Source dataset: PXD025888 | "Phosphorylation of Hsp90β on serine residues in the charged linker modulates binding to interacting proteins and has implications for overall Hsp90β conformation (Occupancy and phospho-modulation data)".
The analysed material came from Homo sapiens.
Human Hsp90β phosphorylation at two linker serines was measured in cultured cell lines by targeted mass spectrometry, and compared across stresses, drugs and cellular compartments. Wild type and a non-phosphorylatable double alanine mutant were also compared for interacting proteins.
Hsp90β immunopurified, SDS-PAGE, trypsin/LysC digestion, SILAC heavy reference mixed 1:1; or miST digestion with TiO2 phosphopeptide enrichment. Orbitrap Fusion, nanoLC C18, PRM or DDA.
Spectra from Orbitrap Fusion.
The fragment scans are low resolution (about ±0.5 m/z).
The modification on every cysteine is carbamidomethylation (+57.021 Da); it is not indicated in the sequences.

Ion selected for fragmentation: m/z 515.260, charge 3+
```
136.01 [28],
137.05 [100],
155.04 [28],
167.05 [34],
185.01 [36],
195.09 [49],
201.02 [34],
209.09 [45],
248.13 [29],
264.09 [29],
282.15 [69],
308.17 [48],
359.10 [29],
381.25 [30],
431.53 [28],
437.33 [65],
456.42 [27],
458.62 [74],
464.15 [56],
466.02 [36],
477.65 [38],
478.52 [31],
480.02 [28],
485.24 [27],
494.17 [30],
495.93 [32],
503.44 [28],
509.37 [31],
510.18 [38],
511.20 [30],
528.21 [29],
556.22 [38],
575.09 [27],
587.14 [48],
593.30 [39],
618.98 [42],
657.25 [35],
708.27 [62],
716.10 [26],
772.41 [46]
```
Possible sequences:
1. LGHAEQK(+8.01)DEM(+15.99)VPR(+10.01) 0.99
Intensity explained: 33%; Cleavages seen: 8 of 12; Source protein: Protein RCC2 (RCC2, Q9P258); Residues: 362-374; Species: Homo sapiens; Order taken from the database: A4-D8
What each peak is:
b3(2+)	155.04
y1	185.01
y2-H2O	264.09
y2	282.15
b3	308.17
y3	381.25
y11(3+)	458.62
y12(3+)	477.65
y4	528.21
y10(2+)	618.98
y5	657.25
y12(2+)	716.10
b7 or y6	772.41